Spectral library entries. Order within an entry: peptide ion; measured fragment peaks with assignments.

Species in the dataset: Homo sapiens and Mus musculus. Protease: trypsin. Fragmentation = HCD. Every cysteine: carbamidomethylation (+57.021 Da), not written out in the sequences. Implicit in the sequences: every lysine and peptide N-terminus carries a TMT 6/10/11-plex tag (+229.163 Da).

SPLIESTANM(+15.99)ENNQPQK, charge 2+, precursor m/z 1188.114
148.455 3
148.736 4
173.149 4
175.156 4
176.160 5
178.290 4
178.305 8
183.150 8 int. PL-CO
186.152 7
188.158 8
211.143 13 int. PL
230.170 92 whole tag
269.123 3
289.206 21 a1
313.242 8
317.201 47 b1
352.255 4
376.275 39 y1
384.243 8
430.287 6
453.263 5
499.345 15 a3
501.319 7
504.332 8 y2
527.338 40 b3
600.388 10
601.280 5
601.385 100 y3
612.428 10 a4
640.423 23 b4
656.450 8
712.418 13 y4-NH3
729.444 9 y4
738.430 6
741.468 6 a5
769.461 22 b5
843.484 9 y5
856.490 9 b6
929.562 5
939.548 5
940.526 5
943.538 8
957.531 17 b7
1010.558 4 b8-H2O
1028.576 9 b8
1029.597 7
1042.609 7
1086.568 5 y7
1098.557 5
1113.580 7
1114.628 4 a9
1124.589 7
1142.609 10 b9
1147.617 5
1148.105 9
1152.611 5
1156.616 19
1169.613 5 y8-CH4SO
1171.648 7
1283.643 7 y9-CH4SO
1377.713 4
1711.865 6
1928.545 5
Probability: 99%

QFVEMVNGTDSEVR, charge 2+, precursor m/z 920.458
110.071 7
116.071 3
135.138 4
138.055 4
158.092 5 y1-NH3
173.149 8
174.054 6
175.118 77 y1
175.156 7
178.299 8
199.072 5 int. TD-H2O
217.081 8 int. TD
229.166 6
230.169 100 whole tag
247.196 10
248.181 7
257.161 8 y2-NH3
272.171 16
273.211 6
274.187 41 y2
301.207 8
303.222 6
329.239 10
330.233 31 a1
343.252 7
344.213 7
348.164 10
358.228 59 b1
365.192 48
376.274 17
385.637 5
402.249 5
416.235 15
418.249 5
457.297 13
477.301 16 a2
490.261 58 y4
505.297 39 b2
529.320 7
576.374 10 a3
577.328 7
604.366 23 b3
605.324 8
628.384 11
692.364 12
733.407 45 b4
856.532 16
864.444 26 b5
877.398 6 y8
903.484 7
911.947 7 precursor-NH3++
963.510 12 b6
976.481 7 y9
1077.552 7 b7
1107.504 20 y10
1236.551 13 y11
1262.653 7
1335.615 9 y12
1350.620 6
1482.703 11 y13
1483.668 10
1593.737 8
1681.796 7
1682.779 21
Probability: 99%

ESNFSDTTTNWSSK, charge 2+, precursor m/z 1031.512
114.728 4
159.092 4 W immonium
173.149 6
175.156 4
176.160 4
186.152 4
188.159 8
215.139 4
230.144 5
230.170 100 whole tag
248.180 4
270.144 6
315.259 15
331.218 18 a1
343.255 32
359.213 28 b1
376.276 21 y1
402.293 6
418.251 6 a2
430.287 32
446.246 10 b2
463.308 18 y2
487.309 5
489.324 21
498.254 4
499.309 10
516.267 12
517.320 59
532.297 6 a3
550.341 25 y3
560.289 17 b3
657.416 10
679.362 12 a4
685.410 20
707.361 11 b4
736.421 10 y4
742.435 8
758.460 8
786.457 34
794.387 7 b5
850.466 7 y5
871.550 6
881.531 8
899.540 17
909.418 25 b6
917.555 4
951.502 6 y6
966.432 5
1010.471 5 b7
1014.562 12
1023.022 4
1023.499 6
1052.566 4 y7
1111.518 4 b8
1153.606 8 y8
1326.609 5 b10
1327.618 9
1356.667 4
1503.705 4
1513.681 6
1704.781 4
1833.875 4
1904.905 4
1905.871 7
Probability: 99%

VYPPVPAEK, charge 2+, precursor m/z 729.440
110.071 3
136.075 6 Y immonium
169.133 4 int. PV-CO
173.149 6
175.118 5
175.156 3
176.159 5
186.152 2
188.159 5
195.112 3 int. PP
197.128 3 int. PV
229.166 3
230.170 100 whole tag
233.127 4 int. YP-CO
248.181 6
261.122 4 int. YP
266.185 2
279.134 2
287.192 2
294.181 10 int. PPV
301.243 43 a1
328.252 5
329.202 2
329.239 75 b1
337.207 7 y4++
343.253 2
358.177 3 int. YPP
376.276 29 y1
429.251 2
448.312 3
457.242 2 int. YPPV
462.266 2
464.307 15 a2
470.256 2
473.331 2
475.344 2
483.795 17 y7++
492.302 50 b2
505.318 10 y2
516.287 2
519.286 2
576.359 5 y3
589.353 5 b3
591.314 3 int. PPVPAE
609.319 2
655.393 2 y4-H2O
663.410 2
673.409 94 y4
697.416 2
697.875 4
757.478 7 a5
772.479 8 y5
785.472 6 b5
789.438 2
809.454 4
811.462 3
869.529 17 y6
966.584 42 y7
983.527 2
1129.651 8 y8
1299.733 4
1300.733 6
1302.726 4
1303.755 4
Probability: 99%

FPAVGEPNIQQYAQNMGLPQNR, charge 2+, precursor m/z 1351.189
141.102 3 int. PA-CO
169.097 10 int. PA
173.150 3
175.118 8 y1
175.156 4
178.304 3
186.152 3
188.159 6
212.103 11 int. PN
226.119 7 int. PQ
229.130 2
229.166 3
230.170 100 whole tag
268.166 5 int. PAV
272.135 4 y2-NH3
289.161 3 y2
297.190 3
325.187 10 int. PNI
340.161 4 int. PQN
349.244 46 a1
357.184 2
376.231 3
377.238 75 b1
408.222 2
426.233 5
436.219 2
453.243 5 int. PNIQ
454.231 11 int. EPNI
474.291 8 b2
480.218 7
497.246 20 y4-NH3
514.272 37 y4
517.332 11 a3
545.327 33 b3
564.276 3
581.303 4 int. PNIQQ
616.400 12 a4
627.355 5 y5
644.395 22 b4
665.322 5
684.377 13 y6
701.417 12 b5
798.374 3
802.461 12 a6
815.411 9 y7
830.457 28 b6
912.433 4 y8-NH3
929.457 10 y8
1040.486 4 y9-NH3
1041.540 8 b8
1057.507 8 y9
1128.547 12 y10
1154.635 6 b9
1163.074 2 y21++
1291.613 13 y11
1342.682 3 precursor-NH3++
1419.666 8 y12
1529.702 3
1530.697 4 y13-NH3
1547.719 8 y13
1660.809 4 y14
1774.806 2
1854.913 2 y16-NH3
1871.894 31 y16
Probability: 99%